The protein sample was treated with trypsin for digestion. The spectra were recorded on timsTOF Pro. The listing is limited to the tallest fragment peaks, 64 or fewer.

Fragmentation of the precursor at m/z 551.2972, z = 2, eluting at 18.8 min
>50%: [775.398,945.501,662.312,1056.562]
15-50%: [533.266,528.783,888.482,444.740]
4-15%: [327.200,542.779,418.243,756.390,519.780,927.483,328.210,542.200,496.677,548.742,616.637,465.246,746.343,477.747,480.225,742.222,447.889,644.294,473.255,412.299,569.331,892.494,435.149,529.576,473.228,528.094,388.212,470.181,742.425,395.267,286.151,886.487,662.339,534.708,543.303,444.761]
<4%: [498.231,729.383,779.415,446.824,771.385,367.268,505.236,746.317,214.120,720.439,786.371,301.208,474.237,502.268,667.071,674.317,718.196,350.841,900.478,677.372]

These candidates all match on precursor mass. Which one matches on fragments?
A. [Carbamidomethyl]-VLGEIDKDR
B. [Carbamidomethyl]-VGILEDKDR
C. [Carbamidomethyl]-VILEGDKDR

The peptide is [Carbamidomethyl]-VGILEDKDR (B). b and y ions with a match: 8 for A, 12 for B and 6 for C.

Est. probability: 85%
Fragment ions: y_3 at 418.243; y_4 at 533.266; y_5 at 662.312; y_6 at 775.398; y_7 at 888.482; y_7 2+ at 444.740; y_8 at 945.501; y_8 2+ at 473.255; b_2 at 214.120; b_3 at 327.200; b_5 at 569.331; b_8 at 927.483; y_5-H2O at 644.294